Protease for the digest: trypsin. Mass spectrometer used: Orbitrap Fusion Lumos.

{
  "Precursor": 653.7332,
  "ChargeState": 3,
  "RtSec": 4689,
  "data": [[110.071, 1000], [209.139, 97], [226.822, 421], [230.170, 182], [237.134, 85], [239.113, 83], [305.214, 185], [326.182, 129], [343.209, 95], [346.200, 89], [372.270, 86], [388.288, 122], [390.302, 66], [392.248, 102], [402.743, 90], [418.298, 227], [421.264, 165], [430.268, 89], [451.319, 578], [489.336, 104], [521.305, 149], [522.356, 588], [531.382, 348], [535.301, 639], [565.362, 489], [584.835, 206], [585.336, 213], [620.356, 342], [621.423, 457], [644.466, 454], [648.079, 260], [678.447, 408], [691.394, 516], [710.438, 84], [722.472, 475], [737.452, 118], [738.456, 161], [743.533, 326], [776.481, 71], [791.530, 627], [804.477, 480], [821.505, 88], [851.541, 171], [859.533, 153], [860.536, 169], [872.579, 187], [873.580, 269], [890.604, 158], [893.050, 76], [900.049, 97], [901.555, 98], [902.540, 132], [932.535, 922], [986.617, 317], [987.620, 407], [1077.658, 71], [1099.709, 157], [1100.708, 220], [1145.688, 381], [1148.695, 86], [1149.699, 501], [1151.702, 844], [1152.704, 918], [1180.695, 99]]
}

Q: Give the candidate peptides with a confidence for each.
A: {"(+304.21)-SIDALQHVLINK(+304.21)": "99%"}

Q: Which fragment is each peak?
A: 451.319: y1; 565.362: y2; 678.447: y3; 791.530: y4; 890.604: y5; 392.248: b1; 620.356: b3; 691.394: b4; 804.477: b5; 932.535: b6; 535.301: b7(2+); 584.835: b8(2+); 873.580: y5-NH3; 776.481: a5; 110.071: immonium H; 305.214: whole tag; 585.336: b8(2+)+i

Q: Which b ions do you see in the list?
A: b1, b3, b4, b5, b6, b7 and b8.

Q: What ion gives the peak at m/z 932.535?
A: What appears at m/z 932.535 is b6, namely the first 6 residues (SIDALQ), charge 1+.